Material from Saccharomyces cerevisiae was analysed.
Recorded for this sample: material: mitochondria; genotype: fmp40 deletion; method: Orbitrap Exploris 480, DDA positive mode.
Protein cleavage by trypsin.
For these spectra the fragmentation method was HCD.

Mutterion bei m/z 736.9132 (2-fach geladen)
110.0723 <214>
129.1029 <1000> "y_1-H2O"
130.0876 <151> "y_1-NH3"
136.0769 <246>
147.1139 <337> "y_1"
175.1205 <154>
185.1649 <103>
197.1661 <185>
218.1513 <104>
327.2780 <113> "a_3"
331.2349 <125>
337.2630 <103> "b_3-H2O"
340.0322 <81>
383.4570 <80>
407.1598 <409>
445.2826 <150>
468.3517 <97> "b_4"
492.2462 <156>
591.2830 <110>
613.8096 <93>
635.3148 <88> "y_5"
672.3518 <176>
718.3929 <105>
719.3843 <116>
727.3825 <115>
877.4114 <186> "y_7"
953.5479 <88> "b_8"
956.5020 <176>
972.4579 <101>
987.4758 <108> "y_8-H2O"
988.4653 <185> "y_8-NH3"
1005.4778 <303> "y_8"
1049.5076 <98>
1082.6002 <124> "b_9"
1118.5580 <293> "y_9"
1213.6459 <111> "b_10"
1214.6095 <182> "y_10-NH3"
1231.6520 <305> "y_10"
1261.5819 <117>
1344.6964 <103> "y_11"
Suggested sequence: KLLIQNQDEMLK
Probability correct: 65%
Also possible: KILIQNQDEMIK, probability 30%
Mass alone cannot separate the I and L versions.
Measured neutral mass: 1471.812 Da